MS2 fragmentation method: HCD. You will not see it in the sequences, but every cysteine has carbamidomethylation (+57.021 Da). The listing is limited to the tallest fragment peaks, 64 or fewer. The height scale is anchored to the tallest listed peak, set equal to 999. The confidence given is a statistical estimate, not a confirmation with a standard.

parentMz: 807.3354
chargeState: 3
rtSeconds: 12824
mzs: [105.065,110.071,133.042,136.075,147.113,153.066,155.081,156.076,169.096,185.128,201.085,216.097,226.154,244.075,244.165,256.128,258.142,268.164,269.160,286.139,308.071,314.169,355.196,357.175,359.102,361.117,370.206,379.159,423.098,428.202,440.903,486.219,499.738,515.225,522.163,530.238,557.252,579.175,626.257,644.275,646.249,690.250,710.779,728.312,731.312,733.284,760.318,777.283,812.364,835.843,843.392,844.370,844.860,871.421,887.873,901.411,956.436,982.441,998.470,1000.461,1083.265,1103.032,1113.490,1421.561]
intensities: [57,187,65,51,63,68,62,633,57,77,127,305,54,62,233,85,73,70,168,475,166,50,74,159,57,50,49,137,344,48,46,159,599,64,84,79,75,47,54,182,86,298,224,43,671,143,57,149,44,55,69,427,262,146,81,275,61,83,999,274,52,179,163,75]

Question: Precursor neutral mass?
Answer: 2418.984 Da [(m/z − 1.00728) × 3].

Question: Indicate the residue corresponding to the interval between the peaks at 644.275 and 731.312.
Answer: Peak-to-peak difference 87.037; matches serine (S), residue mass 87.032.

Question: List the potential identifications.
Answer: GDIAECSPAVCM(+15.99)DPGLSNCTIH, probability 99%

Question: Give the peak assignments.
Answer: 156.076 (y1); 269.160 (y2); 370.206 (y3); 530.238 (y4); 644.275 (y5); 731.312 (y6); 901.411 (y8); 998.470 (y9); 499.738 (y9 2+); 1113.490 (y10); 557.252 (y10 2+); 710.779 (y12 2+); 760.318 (y13 2+); 844.370 (y15 2+); 887.873 (y16 2+); 286.139 (b3); 357.175 (b4); 486.219 (b5); 646.249 (b6); 733.284 (b7); 812.364 (y15-CH4SO 2+); 835.843 (y15-NH3 2+); 258.142 (a3); 155.081 (int PG); 169.096 (int PA); 185.128 (int IA); 201.085 (int AE); 256.128 (int SPA); 268.164 (int PAV); 308.071 (int CM(+15.99)); 314.169 (int IAE); 355.196 (int SPAV); 361.117 (int AEC); 423.098 (int CM(+15.99)D); 522.163 (int VCM(+15.99)D); 110.071 (immonium H); 133.042 (immonium C(cam))

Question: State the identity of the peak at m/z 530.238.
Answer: m/z 530.238 represents y4, namely the last 4 residues (CTIH), charge 1+.